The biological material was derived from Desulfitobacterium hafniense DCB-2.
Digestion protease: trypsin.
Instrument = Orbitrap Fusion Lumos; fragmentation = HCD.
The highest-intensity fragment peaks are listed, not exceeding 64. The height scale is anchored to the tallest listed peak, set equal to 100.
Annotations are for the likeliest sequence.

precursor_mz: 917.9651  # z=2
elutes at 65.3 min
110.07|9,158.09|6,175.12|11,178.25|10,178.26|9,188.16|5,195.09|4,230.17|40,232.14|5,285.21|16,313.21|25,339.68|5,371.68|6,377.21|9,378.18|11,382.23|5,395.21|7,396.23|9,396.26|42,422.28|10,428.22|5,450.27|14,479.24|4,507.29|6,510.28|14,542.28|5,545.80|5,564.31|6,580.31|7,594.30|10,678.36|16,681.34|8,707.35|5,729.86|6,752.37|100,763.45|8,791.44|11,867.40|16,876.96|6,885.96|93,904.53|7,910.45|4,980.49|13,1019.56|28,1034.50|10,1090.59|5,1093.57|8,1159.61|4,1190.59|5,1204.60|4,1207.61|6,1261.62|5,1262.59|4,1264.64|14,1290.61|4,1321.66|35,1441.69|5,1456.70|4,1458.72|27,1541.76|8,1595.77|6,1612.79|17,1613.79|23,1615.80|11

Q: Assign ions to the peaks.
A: y7 752.37; p-CH4SO^2+ 885.96; tag ion 230.17; y13 1321.66; b8-CH4SO 1019.56; y14 1458.72; b5-CH4SO 678.36; y8 867.40; y12 1264.64; b2-CH4SO 450.27; y9 980.49; b6-CH4SO 791.44; y3-NH3 378.18; y1 175.12; y5 594.30; b1 377.21; imm(H) 110.07; y6 681.34; y10 1093.57; y3 395.21; b7-CH4SO 904.53; y1-NH3 158.09; y14^2+ 729.86; y11 1207.61; b3-CH4SO 507.29; b4-CH4SO 564.31; b9-CH4SO 1090.59; y14-NH3 1441.69; y11-NH3 1190.59; y2 232.14; b8^2+ 542.28

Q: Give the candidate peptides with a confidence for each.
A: {"(tmt)-M(ox)HGGNLLDASAQYGR": "secure"}

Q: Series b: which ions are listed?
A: b1 and b8.

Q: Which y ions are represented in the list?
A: y1, y2, y3, y5, y6, y7, y8, y9, y10, y11, y12, y13 and y14.